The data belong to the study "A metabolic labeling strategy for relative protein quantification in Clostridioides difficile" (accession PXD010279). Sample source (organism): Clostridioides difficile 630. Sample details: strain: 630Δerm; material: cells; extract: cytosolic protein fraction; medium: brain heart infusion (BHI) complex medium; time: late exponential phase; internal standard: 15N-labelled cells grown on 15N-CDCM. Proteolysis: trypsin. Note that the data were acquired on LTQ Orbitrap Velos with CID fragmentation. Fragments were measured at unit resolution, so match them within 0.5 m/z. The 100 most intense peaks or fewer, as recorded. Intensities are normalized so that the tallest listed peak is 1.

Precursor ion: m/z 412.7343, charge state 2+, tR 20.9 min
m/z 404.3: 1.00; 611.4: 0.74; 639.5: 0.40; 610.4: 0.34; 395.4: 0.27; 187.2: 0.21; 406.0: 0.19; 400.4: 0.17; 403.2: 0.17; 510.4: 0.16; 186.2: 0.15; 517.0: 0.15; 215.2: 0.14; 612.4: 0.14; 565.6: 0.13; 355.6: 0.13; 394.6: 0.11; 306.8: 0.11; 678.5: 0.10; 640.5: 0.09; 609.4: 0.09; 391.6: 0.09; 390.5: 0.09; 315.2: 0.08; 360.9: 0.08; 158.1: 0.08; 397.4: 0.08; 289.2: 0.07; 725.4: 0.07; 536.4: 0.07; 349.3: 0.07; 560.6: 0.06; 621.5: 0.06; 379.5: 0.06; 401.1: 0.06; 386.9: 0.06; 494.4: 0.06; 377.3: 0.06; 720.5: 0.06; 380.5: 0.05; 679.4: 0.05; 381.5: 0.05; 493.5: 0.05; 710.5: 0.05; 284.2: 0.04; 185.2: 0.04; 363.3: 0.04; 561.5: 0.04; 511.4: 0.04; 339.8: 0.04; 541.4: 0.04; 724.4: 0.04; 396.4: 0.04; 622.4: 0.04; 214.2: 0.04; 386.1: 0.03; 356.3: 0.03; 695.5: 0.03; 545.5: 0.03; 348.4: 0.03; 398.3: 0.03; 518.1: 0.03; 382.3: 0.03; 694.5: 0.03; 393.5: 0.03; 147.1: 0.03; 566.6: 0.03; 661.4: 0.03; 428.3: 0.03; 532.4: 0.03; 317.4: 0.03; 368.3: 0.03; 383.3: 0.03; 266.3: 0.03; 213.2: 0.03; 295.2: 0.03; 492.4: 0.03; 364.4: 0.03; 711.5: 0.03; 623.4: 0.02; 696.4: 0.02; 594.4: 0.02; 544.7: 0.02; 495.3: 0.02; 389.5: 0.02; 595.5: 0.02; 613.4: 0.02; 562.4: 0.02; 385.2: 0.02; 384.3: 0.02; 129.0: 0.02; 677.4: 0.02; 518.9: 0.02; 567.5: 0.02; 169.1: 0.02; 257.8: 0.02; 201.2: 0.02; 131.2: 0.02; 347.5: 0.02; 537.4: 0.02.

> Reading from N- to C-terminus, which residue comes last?
It is lysine (K).

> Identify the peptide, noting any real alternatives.
- NAEILHK - 0.99

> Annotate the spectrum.
y1 at 147.1, a2 at 158.1, b2-NH3 at 169.1, b2 at 186.2, y2-H2O at 266.3, y2 at 284.2, b3 at 315.2, y3 at 397.4, b4 at 428.3, y4 at 510.4, y4 isotope at 511.4, b5 at 541.4, y5-H2O at 621.5, y5 at 639.5, y5 isotope at 640.5, b6-NH3 at 661.4, b6 at 678.5, b6 isotope at 679.4, y6 at 710.5, y6 isotope at 711.5

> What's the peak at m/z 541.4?
The ion observed at m/z 541.4 is b5. It represents the first 5 residues (NAEIL), charge 1+.

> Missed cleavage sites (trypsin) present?
There are none.

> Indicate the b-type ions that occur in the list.
b2, b3, b4, b5 and b6.

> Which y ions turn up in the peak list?
y1, y2, y3, y4, y5 and y6.